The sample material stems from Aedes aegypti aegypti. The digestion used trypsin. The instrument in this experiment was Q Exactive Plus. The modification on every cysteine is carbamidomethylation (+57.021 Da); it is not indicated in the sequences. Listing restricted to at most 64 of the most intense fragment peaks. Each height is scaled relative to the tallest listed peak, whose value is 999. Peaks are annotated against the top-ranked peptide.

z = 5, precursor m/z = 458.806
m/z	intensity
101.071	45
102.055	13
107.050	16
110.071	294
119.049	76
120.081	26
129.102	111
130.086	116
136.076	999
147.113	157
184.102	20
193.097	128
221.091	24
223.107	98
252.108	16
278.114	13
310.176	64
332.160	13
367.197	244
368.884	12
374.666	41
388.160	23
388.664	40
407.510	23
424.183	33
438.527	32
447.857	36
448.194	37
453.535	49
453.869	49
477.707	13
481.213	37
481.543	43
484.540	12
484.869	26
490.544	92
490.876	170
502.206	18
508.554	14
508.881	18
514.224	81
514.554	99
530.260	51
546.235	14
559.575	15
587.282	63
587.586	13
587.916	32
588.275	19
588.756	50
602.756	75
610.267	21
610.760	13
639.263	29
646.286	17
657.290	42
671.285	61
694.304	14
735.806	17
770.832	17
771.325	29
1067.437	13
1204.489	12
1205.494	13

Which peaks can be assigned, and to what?
101.071: Q immonium | 110.071: H immonium | 129.102: y1-H2O+ | 130.086: y1-NH3+ | 136.076: Y immonium | 147.113: y1+ | 184.102: y3++ | 193.097: int. YG-CO | 221.091: int. YG | 223.107: a2+ | 252.108: int. HN | 278.114: int. GYG | 310.176: y2+ | 367.197: y3+ | 388.160: b3+ | 388.664: b6++ | 424.183: b7++ | 447.857: b11+++ | 448.194: b11+++ isotope | 490.544: b12+++ | 502.206: b4+ | 514.224: b13+++ | 514.554: b13+++ isotope | 530.260: y4+ | 587.282: y5+ | 587.586: b15+++ | 602.756: b10++ | 639.263: b5+ | 671.285: b11++ | 770.832: b13++ | 1067.437: b9+

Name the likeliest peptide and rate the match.
1) SYHNHHAYGHHQAYGYGYK - very strong, 99%

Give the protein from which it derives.
Uncharacterized protein (110678128, A0A6I8U5S9), residues 136 to 154.

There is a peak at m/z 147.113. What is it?
m/z 147.113, ion y1+, the last residue (K), charge 1+.

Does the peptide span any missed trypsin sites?
No missed sites.